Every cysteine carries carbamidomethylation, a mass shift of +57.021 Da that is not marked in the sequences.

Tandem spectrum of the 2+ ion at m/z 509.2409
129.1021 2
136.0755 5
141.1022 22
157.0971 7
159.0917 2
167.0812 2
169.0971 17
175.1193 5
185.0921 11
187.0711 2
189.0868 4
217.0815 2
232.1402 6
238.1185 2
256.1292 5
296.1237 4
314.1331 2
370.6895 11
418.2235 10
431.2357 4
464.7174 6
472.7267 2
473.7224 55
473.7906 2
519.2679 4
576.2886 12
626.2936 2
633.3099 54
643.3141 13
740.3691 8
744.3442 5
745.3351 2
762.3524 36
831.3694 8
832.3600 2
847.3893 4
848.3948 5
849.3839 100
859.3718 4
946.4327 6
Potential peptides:
* APSQ[+0.9840]GGTWGR (firm, 99%)
Molecular formula: C43H64N14O15; Theoretical neutral mass: 1016.4676 Da; Error: -0.3 ppm; Matched intensity: 86%; Source protein: Killer cell lectin-like receptor subfamily G member 2 (KLRG2, A4D1S0); Residues: 175-184; Residues the ladder does not order: none
Peak annotations: 849.3839 -> y8; 473.7224 -> y9 2+; 633.3099 -> y6; 762.3524 -> y7; 141.1022 -> a2; 169.0971 -> b2; 576.2886 -> y5; 185.0921 -> int. PS; 418.2235 -> y3; 831.3694 -> y8-H2O; 157.0971 -> int. PS-CO; 232.1402 -> y2; 464.7174 -> y9-H2O 2+; 946.4327 -> y9; 744.3442 -> y7-H2O; 256.1292 -> b3; 175.1193 -> y1; 189.0868 -> int. SQ[+0.9840]-CO; 519.2679 -> y4; 296.1237 -> int. PSQ[+0.9840]-H2O; 217.0815 -> int. SQ[+0.9840]; 238.1185 -> b3-H2O; 187.0711 -> int. Q[+0.9840]G; 167.0812 -> int. PS-H2O; 314.1331 -> int. PSQ[+0.9840]; 832.3600 -> y8-NH3; 159.0917 -> W immonium

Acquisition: The sample material stems from Homo sapiens. Protease: trypsin. The method of fragmentation was HCD.